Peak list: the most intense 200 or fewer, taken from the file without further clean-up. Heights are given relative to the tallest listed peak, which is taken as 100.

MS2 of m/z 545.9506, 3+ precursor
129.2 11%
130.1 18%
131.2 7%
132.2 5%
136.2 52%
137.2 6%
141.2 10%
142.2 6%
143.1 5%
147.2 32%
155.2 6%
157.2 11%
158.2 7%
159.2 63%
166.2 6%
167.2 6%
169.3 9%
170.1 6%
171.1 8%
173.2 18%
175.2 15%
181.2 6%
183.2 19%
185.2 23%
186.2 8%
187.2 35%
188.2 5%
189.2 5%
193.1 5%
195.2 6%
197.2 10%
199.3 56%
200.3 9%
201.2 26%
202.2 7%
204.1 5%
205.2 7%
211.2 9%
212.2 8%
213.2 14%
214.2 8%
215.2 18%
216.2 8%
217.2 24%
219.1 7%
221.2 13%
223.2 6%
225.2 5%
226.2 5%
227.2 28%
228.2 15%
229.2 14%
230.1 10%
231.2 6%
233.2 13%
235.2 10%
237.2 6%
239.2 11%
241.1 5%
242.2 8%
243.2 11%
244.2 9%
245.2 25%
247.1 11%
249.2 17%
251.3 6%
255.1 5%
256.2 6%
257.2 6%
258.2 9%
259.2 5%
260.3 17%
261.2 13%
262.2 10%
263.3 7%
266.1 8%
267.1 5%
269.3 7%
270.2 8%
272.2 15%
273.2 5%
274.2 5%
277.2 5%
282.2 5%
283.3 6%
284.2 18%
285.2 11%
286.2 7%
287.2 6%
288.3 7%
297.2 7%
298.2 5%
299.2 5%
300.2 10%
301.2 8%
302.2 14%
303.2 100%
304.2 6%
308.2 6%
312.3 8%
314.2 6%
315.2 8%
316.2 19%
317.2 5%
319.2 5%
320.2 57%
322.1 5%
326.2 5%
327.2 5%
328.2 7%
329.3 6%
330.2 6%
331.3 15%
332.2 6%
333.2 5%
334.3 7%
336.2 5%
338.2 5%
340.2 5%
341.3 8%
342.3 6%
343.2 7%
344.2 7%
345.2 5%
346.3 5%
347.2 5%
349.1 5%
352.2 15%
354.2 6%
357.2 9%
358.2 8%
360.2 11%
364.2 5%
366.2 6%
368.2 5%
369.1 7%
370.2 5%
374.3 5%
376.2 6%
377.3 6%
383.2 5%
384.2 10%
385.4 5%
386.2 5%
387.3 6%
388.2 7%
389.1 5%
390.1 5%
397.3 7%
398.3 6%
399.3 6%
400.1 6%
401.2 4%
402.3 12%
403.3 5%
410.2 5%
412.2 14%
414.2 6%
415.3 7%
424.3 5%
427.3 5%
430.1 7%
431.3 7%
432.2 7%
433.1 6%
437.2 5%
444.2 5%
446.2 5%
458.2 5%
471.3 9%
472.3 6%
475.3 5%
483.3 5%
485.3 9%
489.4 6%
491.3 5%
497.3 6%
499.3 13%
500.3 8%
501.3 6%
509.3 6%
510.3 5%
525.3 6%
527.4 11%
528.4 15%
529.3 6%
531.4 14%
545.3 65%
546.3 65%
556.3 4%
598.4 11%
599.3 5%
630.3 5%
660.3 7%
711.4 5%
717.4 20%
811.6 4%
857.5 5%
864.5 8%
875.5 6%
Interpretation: ITHFVYGTGEEAALK (confident, 99%)
Modifications: none
Calculated mass: 1634.8304 Da
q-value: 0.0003
Neutral mass: 1634.830 Da
Fragment assignments: y1-NH3 130.1 | immonium Y 136.2 | y1 147.2 | a2 187.2 | b2-H2O 197.2 | b2 215.2 | y2-NH3 243.2 | y2 260.3 | y3 331.3 | b3 352.2 | y4 402.3 | b4 499.3 | y5 531.4 | b5 598.4 | b5 isotope 599.3 | y7 717.4 | y9 875.5

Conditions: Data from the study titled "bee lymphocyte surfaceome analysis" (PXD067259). Sample species: Apis mellifera. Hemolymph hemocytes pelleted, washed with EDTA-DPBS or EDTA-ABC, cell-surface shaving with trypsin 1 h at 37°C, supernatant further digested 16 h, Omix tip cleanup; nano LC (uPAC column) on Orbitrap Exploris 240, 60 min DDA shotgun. Digestion: trypsin. Acquisition details: instrument Orbitrap Exploris 240, fragmentation HCD. Fragment tolerance: 0.5 m/z.